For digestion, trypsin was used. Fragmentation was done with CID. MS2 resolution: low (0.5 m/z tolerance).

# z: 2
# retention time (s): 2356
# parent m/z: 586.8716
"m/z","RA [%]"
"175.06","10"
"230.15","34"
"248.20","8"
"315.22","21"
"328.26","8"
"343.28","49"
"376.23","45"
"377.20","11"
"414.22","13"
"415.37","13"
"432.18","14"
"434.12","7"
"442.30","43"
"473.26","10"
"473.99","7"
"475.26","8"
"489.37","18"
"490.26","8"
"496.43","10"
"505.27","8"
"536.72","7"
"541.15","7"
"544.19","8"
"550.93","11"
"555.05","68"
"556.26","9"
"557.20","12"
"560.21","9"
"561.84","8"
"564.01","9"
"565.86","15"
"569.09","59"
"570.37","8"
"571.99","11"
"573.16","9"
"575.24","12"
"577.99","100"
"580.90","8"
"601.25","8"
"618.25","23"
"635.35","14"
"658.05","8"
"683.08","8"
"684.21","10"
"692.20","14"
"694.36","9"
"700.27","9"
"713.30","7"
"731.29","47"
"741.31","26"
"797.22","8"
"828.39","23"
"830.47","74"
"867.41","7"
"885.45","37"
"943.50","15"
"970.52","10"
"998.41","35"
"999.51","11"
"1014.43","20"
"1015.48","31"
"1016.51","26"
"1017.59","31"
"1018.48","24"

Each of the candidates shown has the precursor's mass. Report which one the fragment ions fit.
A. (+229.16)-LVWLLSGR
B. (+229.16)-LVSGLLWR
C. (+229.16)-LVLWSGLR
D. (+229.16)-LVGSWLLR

C, sequence (+229.16)-LVLWSGLR. Ion matches (b and y): 9 for A, 8 for B, 13 for C and 8 for D.

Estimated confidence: 0.99
Explained peaks: 175.06 y1, 315.22 a1, 328.26 y3-NH3, 343.28 b1, 414.22 a2, 432.18 y4, 442.30 b2, 555.05 b3, 577.99 precursor-H2O 2+, 601.25 y5-NH3, 618.25 y5, 713.30 y6-H2O, 731.29 y6, 741.31 b4, 828.39 b5, 830.47 y7, 867.41 b6-H2O, 885.45 b6, 998.41 b7, 999.51 b7 iso1